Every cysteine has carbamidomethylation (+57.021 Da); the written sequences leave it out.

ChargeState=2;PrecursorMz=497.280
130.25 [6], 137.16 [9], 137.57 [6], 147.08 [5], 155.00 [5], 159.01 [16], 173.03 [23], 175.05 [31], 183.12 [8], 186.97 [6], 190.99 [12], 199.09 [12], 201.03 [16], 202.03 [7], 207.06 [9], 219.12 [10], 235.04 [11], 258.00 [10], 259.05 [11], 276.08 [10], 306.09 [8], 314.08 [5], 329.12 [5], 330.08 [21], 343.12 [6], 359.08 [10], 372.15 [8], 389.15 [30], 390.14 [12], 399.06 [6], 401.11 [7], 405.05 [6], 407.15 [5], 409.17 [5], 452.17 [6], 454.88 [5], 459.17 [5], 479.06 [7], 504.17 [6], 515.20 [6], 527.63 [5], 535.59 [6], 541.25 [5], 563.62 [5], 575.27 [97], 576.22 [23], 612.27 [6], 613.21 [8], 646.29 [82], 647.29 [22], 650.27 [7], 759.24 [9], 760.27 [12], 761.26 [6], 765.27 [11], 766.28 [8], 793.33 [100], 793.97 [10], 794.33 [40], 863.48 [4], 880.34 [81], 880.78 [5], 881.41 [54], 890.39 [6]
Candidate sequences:
#1 LSFAWLTR (prob. 99%)
Modified residues: none
Elemental formula: C48H72N12O11
Explained intensity: 60%
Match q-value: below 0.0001
Protein match: Creatininase (Tery_0217, Q119W8)
Taxon: Trichodesmium erythraeum
Ions assigned:
130.25 [6] <?>, 137.16 [9] <?>, 137.57 [6] <?>, 147.08 [5] <?>, 155.00 [5] <?>, 159.01 [16] <Imm-W>, 173.03 [23] <a2>, 175.05 [31] <y1>, 183.12 [8] <b2-H2O>, 186.97 [6] <?>, 190.99 [12] <?>, 199.09 [12] <?>, 201.03 [16] <b2>, 202.03 [7] <?>, 207.06 [9] <?>, 219.12 [10] <?>, 235.04 [11] <?>, 258.00 [10] <y2-H2O>, 259.05 [11] <y2-NH3>, 276.08 [10] <y2>, 306.09 [8] <?>, 314.08 [5] <?>, 329.12 [5] <?>, 330.08 [21] <b3-H2O>, 343.12 [6] <?>, 359.08 [10] <?>, 372.15 [8] <y3-NH3>, 389.15 [30] <y3>, 390.14 [12] <?>, 399.06 [6] <?>, 401.11 [7] <b4-H2O>, 405.05 [6] <?>, 407.15 [5] <?>, 409.17 [5] <?>, 452.17 [6] <?>, 454.88 [5] <?>, 459.17 [5] <?>, 479.06 [7] <?>, 504.17 [6] <?>, 515.20 [6] <?>, 527.63 [5] <?>, 535.59 [6] <?>, 541.25 [5] <?>, 563.62 [5] <?>, 575.27 [97] <y4>, 576.22 [23] <y4 13C>, 612.27 [6] <?>, 613.21 [8] <?>, 646.29 [82] <y5>, 647.29 [22] <y5 13C>, 650.27 [7] <?>, 759.24 [9] <?>, 760.27 [12] <?>, 761.26 [6] <?>, 765.27 [11] <?>, 766.28 [8] <?>, 793.33 [100] <y6>, 793.97 [10] <?>, 794.33 [40] <?>, 863.48 [4] <?>, 880.34 [81] <y7>, 880.78 [5] <?>, 881.41 [54] <?>, 890.39 [6] <?>

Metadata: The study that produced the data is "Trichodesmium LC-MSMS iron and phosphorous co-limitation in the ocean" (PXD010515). The sample is from Trichodesmium erythraeum IMS101. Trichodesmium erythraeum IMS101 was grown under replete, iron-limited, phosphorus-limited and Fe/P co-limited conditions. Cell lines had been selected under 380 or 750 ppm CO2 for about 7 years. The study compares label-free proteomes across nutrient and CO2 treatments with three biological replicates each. Experimental condition: strain: IMS101. The proteins underwent trypsin digestion. Instrument: Orbitrap Fusion. Fragments were measured at unit resolution, so match them within 0.5 m/z.